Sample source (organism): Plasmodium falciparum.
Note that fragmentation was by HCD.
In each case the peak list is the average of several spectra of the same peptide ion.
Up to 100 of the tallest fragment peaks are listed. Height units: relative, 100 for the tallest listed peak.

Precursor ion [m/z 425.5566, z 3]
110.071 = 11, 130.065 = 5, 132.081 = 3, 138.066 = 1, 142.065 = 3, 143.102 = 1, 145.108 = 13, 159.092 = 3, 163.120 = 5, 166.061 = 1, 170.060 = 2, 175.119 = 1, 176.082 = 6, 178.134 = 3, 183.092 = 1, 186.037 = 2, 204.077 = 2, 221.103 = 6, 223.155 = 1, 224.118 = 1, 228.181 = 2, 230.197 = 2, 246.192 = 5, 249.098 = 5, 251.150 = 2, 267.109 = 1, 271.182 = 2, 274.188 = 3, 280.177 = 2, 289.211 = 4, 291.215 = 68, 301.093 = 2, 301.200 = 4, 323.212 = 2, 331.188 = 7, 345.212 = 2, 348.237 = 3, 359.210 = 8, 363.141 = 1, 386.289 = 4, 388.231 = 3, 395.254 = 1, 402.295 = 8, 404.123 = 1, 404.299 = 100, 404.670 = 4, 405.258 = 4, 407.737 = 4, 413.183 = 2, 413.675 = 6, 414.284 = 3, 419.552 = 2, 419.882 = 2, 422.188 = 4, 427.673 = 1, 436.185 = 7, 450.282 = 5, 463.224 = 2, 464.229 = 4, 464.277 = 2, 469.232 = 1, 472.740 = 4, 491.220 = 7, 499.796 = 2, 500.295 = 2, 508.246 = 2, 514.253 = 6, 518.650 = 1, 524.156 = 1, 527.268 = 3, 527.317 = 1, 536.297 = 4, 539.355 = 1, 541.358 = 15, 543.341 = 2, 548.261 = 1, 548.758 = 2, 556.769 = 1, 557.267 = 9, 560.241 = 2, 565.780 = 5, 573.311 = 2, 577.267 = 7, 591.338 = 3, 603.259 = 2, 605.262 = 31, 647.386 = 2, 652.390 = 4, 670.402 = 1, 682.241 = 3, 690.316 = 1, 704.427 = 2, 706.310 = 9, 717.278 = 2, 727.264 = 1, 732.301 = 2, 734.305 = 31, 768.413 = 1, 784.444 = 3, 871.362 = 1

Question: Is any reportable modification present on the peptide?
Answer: Yes; an iTRAQ 4-plex tag on the N-terminus, carbamidomethylation on C2 and an iTRAQ 4-plex tag on K7.

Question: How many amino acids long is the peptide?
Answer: Residue count: 7.

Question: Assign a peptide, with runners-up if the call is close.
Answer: (itraq4)-WC(cam)NEHLK(itraq4) (confidence 99%)

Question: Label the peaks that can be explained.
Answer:
y1 291.22
y2 404.30
y3 541.36
y3++ 271.18
y4 670.40
y5 784.44
y6++ 472.74
b1 331.19
b2 491.22
b3 605.26
b4 734.31
b5 871.36
b5++ 436.19
y1-NH3 274.19
y2-H2O 386.29
y4-H2O 652.39
y6-NH3++ 464.23
b4-NH3 717.28
b5-NH3++ 427.67
a2 463.22
a3 577.27
a4 706.31
precursor-H2O+++ 419.55
precursor-NH3+++ 419.88
int(HL-CO) 223.16
int(EH-H2O) 249.10
int(HL) 251.15
int(EH) 267.11
int(C(cam)NE) 404.12
immonium H 110.07
immonium W 159.09
tag ion 145.11

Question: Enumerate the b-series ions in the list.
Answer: b1, b2, b3, b4 and b5.

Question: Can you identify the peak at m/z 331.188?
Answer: For m/z 331.188, the assignment is b1: the first residue (W), charge 1+.

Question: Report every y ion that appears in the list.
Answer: y1, y2, y3, y4, y5 and y6.